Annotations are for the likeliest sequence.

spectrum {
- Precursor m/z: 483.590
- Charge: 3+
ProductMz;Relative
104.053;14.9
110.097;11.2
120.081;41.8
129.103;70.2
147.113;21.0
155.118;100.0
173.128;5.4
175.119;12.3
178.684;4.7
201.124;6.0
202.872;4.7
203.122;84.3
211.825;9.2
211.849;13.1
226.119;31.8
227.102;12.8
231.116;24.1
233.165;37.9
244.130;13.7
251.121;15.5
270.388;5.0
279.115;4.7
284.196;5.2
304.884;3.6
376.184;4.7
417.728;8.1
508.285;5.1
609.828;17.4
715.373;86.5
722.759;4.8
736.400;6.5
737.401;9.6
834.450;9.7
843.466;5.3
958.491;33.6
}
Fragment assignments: {"104.053": "imm(M)", "120.081": "imm(F)", "173.128": "LS-CO internal", "175.119": "y1", "201.124": "LS internal", "203.122": "a2", "227.102": "PE internal", "231.116": "b2", "244.130": "DK internal", "251.121": "MF-CO internal", "279.115": "MF internal", "376.184": "FID internal", "609.828": "y10^2+", "715.373": "y6", "843.466": "y7", "958.491": "y8"}
Potential peptides:
- VMFIDKPENLSR: probable
Formula: C64H105N17O19S | Explained intensity: 51% | Taxon: Bacillus subtilis | Order not fixed by the main ion series: V1-M2, F3-I4, P7-S11

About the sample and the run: This sample is of Bacillus subtilis subsp. subtilis str. 168 origin. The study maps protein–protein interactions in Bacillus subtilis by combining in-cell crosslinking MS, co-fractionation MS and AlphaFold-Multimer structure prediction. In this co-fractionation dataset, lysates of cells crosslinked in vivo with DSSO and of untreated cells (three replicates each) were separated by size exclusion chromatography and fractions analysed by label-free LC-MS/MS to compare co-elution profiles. The sample: strain: 168. Protease used: trypsin. The peptides were measured on Q Exactive.